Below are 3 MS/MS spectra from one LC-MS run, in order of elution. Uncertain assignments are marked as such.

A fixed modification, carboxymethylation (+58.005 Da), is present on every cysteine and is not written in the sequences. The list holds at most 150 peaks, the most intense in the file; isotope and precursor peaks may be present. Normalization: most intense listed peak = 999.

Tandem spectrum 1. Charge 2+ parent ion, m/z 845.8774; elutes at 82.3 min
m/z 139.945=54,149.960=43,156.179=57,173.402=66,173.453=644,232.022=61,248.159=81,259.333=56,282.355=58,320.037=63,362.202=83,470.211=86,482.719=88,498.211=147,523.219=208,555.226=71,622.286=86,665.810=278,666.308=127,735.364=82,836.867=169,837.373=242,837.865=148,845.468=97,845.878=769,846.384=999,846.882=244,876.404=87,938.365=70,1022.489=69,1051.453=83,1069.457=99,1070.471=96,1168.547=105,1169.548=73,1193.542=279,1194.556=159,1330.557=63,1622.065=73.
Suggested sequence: [Formyl]-FNAHGDANTIVCNTK
How sure: more likely than not
Neutral mass: 1689.740 Da
Peak assignments: 248.159 -> y2, 362.202 -> y3, 470.211 -> a4, 498.211 -> b4, 523.219 -> y4, 555.226 -> b5, 622.286 -> y5, 665.810 -> y12²⁺, 666.308 -> y12²⁺ iso1, 735.364 -> y6, 836.867 -> p-H2O²⁺, 837.373 -> p-NH3²⁺, 845.878 -> p²⁺, 846.384 -> p²⁺ iso1, 846.882 -> p²⁺ iso2, 938.365 -> b9-H2O, 1051.453 -> b10-H2O, 1069.457 -> b10, 1168.547 -> b11, 1169.548 -> b11 iso1, 1193.542 -> y11, 1194.556 -> y11 iso1

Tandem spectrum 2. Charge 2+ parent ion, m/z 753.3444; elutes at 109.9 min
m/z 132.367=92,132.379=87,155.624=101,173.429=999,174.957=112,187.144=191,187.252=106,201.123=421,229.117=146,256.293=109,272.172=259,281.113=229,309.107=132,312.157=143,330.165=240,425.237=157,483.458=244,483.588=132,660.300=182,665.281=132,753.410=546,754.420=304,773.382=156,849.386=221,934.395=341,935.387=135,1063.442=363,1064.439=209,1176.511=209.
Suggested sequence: DITLECIS[Formyl]SGEPR
How sure: about even
Not ruled out: DITLECISS[Formyl]GEPR (about even)
Positional isomers that this scan does not fully resolve.
Neutral mass: 1504.674 Da
Peak assignments for the first candidate: 201.123 -> a2, 229.117 -> b2, 272.172 -> y2, 312.157 -> b3-H2O, 330.165 -> b3, 425.237 -> b4-H2O, 660.300 -> y6, 773.382 -> y7, 934.395 -> y8, 1063.442 -> y9, 1064.439 -> y9 iso1, 1176.511 -> y10

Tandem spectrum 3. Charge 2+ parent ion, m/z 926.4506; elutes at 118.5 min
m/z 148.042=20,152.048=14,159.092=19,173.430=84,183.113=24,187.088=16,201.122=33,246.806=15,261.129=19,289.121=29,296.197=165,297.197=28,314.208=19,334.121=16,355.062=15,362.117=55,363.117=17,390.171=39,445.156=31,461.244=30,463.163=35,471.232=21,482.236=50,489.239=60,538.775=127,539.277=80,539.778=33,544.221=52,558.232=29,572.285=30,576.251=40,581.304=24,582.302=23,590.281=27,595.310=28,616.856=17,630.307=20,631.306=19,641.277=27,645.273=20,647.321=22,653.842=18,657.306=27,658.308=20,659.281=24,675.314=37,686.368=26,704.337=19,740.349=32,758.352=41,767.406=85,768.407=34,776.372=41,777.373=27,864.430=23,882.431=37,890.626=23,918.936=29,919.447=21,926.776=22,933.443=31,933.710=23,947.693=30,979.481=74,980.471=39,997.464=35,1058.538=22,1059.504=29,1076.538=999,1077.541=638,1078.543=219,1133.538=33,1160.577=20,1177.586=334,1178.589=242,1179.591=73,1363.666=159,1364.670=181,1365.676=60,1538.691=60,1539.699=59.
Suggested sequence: unidentified
Neutral mass: 1850.887 Da

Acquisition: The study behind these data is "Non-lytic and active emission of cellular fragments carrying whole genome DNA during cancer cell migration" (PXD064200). The biological source of the sample is Mus musculus. EV proteins from 200 ml conditioned medium; 20 µg in-gel stacking, DTT reduction, alkylation, trypsin; C18 nanoLC 3 h gradient; Orbitrap Fusion DDA, MS1 120k, HCD 15k, top speed. The protease here was trypsin. Data were collected on Orbitrap Fusion.